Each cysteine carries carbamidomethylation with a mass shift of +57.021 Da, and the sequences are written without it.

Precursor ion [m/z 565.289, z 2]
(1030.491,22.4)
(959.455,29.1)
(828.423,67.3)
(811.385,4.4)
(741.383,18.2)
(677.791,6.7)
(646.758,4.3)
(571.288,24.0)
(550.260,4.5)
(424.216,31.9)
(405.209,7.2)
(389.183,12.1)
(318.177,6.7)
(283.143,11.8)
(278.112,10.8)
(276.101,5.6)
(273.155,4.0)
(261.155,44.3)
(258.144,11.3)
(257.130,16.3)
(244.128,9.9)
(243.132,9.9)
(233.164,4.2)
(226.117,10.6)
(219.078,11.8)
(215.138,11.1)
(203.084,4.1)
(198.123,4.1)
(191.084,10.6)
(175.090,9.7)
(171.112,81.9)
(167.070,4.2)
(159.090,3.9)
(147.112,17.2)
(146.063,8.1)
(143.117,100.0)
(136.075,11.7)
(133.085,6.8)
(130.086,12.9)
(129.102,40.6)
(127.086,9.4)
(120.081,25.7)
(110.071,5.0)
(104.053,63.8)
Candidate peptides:
#1 VAMSGLFYNK: 99%
Modifications: none
Monoisotopic mass: 1128.5638 Da
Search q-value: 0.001
Order not shown by the fragments: G5-L6
Identified fragments: Imm-M 104.053 | Imm-F 120.081 | y1-H2O 129.102 | y1-NH3 130.086 | Imm-Y 136.075 | a2 143.117 | y1 147.112 | b2 171.112 | internal AM-CO 175.090 | internal MS-CO 191.084 | internal AM 203.084 | internal MS 219.078 | y2-NH3 244.128 | internal SGL 258.144 | y2 261.155 | internal MSG 276.101 | internal YN 278.112 | internal GLF 318.177 | b4 389.183 | internal SGLF 405.209 | y3 424.216 | y4 571.288 | y6 741.383 | y7-NH3 811.385 | y7 828.423 | y8 959.455 | y9 1030.491

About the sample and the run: Cleavage enzyme: trypsin. Spectra were acquired on Q Exactive. Note that fragments of known charge are reported as if singly charged.